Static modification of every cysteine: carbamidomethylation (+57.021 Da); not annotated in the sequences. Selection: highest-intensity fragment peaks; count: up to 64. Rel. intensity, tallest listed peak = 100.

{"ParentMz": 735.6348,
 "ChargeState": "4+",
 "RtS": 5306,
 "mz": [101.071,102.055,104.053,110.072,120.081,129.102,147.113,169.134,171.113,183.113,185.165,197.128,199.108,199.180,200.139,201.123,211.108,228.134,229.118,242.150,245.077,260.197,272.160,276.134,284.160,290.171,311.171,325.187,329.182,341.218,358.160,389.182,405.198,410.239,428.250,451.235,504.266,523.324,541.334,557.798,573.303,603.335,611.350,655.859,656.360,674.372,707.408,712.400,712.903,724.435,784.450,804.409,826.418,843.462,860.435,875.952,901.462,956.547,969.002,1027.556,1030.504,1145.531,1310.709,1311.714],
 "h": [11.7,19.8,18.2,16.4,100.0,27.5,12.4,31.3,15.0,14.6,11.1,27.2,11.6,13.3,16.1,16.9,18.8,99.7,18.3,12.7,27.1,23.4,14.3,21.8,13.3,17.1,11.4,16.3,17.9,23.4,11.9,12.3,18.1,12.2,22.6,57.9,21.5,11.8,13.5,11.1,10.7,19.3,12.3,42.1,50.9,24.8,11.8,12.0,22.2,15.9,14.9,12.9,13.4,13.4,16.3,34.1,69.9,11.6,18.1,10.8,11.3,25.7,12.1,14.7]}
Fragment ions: 102.055 -> imm(E), 104.053 -> imm(M), 110.072 -> imm(H), 120.081 -> imm(F), 129.102 -> y1-H2O, 147.113 -> y1, 171.113 -> internal AV, 183.113 -> internal TV-H2O, 200.139 -> a2, 201.123 -> internal TV, 211.108 -> b2-NH3, 228.134 -> b2, 229.118 -> internal VE, 245.077 -> internal ED, 260.197 -> y2, 311.171 -> b3-H2O, 329.182 -> b3, 358.160 -> internal EDL, 410.239 -> b4-H2O, 428.250 -> b4, 504.266 -> y4, 523.324 -> b5-H2O, 541.334 -> b5, 603.335 -> y5, 656.360 -> y6-H2O, 674.372 -> y6, 707.408 -> b7-H2O, 826.418 -> y16++, 860.435 -> y8, 875.952 -> y17++, 969.002 -> y19++
Candidate: INTVLPSMFSVVILHAANGDGEAVEDLK
Chance of being right: 0.90
Formula: C130H211N33O42S
Share of listed intensity explained: 54%
Protein's organism: Bacillus subtilis
Observed mass: 2938.510 Da
Order not fixed by the main ion series: I1-N2, P6-F9, S10-V11, I13-D20, G21-E22, E25-D26

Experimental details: Organism of origin: Bacillus subtilis subsp. subtilis str. 168. The digestion used trypsin. The experiment used Q Exactive HF as its mass spectrometer.